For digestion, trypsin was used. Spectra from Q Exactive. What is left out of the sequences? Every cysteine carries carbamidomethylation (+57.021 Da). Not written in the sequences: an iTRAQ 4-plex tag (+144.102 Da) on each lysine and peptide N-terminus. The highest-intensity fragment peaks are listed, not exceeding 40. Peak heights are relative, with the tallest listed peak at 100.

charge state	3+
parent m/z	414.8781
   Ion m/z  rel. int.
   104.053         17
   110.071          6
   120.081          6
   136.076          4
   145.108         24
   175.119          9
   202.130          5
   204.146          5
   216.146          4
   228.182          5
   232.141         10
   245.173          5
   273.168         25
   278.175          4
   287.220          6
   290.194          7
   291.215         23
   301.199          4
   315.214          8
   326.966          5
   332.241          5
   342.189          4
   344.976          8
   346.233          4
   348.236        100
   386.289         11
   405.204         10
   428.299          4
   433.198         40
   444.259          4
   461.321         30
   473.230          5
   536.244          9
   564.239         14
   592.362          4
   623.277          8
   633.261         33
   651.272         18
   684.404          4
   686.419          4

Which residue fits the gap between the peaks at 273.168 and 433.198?
The gap comes to 160.030. The residue that fits is cysteine (C) with carbamidomethylation, residue mass 160.031.

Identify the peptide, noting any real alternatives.
QCMSMLGK
Estimated probability: 99%
Not ruled out: none

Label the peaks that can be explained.
- 291.22: y1
- 348.24: y2
- 461.32: y3
- 592.36: y4
- 273.17: b1
- 433.20: b2
- 564.24: b3
- 651.27: b4
- 633.26: b4-H2O
- 245.17: a1
- 405.20: a2
- 536.24: a3
- 623.28: a4
- 104.05: imm(M)
- 145.11: whole tag